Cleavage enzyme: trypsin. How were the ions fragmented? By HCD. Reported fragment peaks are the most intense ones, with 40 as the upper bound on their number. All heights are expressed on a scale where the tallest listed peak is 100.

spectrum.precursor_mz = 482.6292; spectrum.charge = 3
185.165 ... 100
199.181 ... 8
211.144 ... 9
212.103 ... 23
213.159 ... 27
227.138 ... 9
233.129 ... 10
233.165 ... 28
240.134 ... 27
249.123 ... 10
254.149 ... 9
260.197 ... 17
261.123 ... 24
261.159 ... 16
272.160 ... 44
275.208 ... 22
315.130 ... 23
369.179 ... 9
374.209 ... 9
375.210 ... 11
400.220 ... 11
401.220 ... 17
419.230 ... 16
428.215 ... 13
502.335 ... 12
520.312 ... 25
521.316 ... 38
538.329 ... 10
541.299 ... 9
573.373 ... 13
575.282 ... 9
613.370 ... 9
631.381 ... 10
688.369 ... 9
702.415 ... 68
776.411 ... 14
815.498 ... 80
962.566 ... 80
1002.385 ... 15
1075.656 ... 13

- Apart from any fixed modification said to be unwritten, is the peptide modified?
  Negative.

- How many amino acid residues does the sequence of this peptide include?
  The peptide has 13 residues.

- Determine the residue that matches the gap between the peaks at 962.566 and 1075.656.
  The residue mass of leucine or isoleucine (L/I) is 113.084, which matches the gap of 113.090.

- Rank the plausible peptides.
  IVSAIFLAENIKK
Confidence in the match: almost certain

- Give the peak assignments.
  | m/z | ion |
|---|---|
| 185.165 | a2 |
| 213.159 | b2 |
| 233.165 | IF-CO internal |
| 254.149 | SAI-H2O internal |
| 261.159 | IF internal |
| 272.160 | SAI internal |
| 275.208 | y2 |
| 315.130 | AEN internal |
| 419.230 | SAIF internal |
| 428.215 | LAEN internal |
| 502.335 | y4 |
| 538.329 | y9++ |
| 613.370 | b6-H2O |
| 631.381 | b6 |
| 702.415 | y6 |
| 815.498 | b8 |
| 962.566 | y8 |
| 1075.656 | y9 |